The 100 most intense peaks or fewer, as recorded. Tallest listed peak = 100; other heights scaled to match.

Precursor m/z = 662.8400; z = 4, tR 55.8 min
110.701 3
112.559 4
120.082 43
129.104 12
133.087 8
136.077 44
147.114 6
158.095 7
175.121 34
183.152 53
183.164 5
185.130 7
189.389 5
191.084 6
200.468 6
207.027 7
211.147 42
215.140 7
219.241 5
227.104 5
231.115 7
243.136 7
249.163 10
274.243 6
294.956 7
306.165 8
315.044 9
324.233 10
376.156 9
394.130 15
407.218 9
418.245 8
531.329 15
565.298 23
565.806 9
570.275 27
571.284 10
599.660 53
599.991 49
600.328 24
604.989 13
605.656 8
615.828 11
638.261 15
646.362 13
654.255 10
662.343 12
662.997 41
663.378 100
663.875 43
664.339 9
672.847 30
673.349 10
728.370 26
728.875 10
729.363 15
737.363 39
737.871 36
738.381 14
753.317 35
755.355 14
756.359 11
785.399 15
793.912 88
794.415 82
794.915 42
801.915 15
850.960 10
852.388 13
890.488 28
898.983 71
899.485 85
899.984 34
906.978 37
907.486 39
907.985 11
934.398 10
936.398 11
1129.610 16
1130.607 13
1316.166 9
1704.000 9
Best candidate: YDDM[Oxidation]LVVPIIENTPEEKDLKDR, almost certain, 99%
Monoisotopic mass: 2647.3051 Da
Intensity explained: 61%
Cleavages seen: 13 of 21
Taxon: Homo sapiens
Observed mass: 2647.331 Da
Order not fixed by the main ion series: Y1-D3, M4-L5, P8-I9, P14-K17, K20-D21
What each peak is: [(136.077, "imm Y"), (158.095, "y1-NH3"), (175.121, "y1"), (183.152, "internal-PI-CO"), (211.147, "internal-PI"), (215.140, "internal-IE-CO"), (227.104, "internal-PE"), (243.136, "internal-IE"), (324.233, "internal-PII"), (376.156, "internal-DM[Oxidation]L"), (394.130, "b3"), (418.245, "y3"), (531.329, "y4"), (565.298, "y9++"), (599.660, "y15+++"), (599.991, "y15+++ iso1"), (600.328, "y15+++ iso2"), (615.828, "y10++"), (646.362, "y5"), (654.255, "b5"), (672.847, "y11++"), (673.349, "y11++ iso1"), (728.370, "y12-H2O++"), (728.875, "y12-H2O++ iso1"), (737.363, "y12++"), (737.871, "y12++ iso1"), (753.317, "b6"), (785.399, "y13-NH3++"), (793.912, "y13++"), (794.415, "y13++ iso1"), (794.915, "y13++ iso2"), (852.388, "b7"), (898.983, "y15++"), (899.485, "y15++ iso1"), (899.984, "y15++ iso2"), (1129.610, "y9"), (1130.607, "y9 iso1")]

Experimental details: Organism of origin: Homo sapiens. The sample was digested using trypsin. The experiment used HCD for fragmentation.